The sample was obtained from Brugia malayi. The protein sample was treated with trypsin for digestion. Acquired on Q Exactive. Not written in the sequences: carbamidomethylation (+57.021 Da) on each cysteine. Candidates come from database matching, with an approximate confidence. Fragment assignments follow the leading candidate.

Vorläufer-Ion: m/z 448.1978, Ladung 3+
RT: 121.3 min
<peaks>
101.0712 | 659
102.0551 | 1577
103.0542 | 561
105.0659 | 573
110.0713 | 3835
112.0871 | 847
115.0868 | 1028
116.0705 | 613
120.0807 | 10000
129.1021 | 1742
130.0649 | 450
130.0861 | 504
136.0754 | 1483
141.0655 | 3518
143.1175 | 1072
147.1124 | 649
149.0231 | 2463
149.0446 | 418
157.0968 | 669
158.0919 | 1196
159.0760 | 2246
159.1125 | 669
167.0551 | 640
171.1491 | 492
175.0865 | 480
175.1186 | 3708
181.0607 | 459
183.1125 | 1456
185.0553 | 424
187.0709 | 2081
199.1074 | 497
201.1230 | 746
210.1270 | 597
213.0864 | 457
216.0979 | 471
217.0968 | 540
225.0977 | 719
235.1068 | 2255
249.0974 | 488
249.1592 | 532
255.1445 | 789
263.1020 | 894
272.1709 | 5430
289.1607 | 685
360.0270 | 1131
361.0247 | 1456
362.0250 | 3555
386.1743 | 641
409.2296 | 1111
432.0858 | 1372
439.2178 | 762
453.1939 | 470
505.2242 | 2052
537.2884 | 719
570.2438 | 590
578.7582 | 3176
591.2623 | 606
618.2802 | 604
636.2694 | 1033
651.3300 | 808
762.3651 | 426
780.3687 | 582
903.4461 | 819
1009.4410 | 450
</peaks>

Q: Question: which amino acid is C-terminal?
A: Arginine, i.e. R.

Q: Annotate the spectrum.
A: 175.1186: y1 +R; 272.1709: y2 +P; 409.2296: y3 +H; 537.2884: y4 +Q; 651.3300: y5 +N; 780.3687: y6 +E; 1009.4410: y8 +DN; 505.2242: y8(2+); 578.7582: y9(2+) +F; 386.1743: y9(3+); 636.2694: y10(2+) +D; 187.0709: b2 +AD; 158.0919: y1-NH3; 255.1445: y2-NH3; 762.3651: y6-H2O; 570.2438: y9-NH3(2+); 159.0760: a2; 235.1068: DF-CO internal; 263.1020: DF internal; 101.0712: Imm-Q; 102.0551: Imm-E; 110.0713: Imm-H; 112.0871: Imm-R-NH3; 120.0807: Imm-F

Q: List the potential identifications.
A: ADFDNENQHPR (firm)